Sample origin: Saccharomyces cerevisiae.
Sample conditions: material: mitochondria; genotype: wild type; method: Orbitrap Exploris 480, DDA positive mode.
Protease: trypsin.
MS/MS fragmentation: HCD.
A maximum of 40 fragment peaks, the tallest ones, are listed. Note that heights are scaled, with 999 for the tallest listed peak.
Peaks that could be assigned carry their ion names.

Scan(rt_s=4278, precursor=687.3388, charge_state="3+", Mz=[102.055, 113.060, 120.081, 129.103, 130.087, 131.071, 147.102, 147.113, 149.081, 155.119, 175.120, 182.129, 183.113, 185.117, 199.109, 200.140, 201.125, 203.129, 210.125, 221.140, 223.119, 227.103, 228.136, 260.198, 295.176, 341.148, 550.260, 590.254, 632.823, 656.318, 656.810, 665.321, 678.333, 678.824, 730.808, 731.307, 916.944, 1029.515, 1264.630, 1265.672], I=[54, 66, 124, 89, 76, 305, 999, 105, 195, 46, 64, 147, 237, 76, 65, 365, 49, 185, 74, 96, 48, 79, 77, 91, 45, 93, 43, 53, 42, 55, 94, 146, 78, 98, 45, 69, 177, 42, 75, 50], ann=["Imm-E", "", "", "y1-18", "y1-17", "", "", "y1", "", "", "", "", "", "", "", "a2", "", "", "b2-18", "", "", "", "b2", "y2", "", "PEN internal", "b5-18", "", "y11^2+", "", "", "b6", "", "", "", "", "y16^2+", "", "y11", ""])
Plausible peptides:
- QVPENPMPTEADIQDILK with a sodium ion in place of a proton (+21.982 Da) (unlocalised), probability 0.40
- another sequence or form, probability 0.60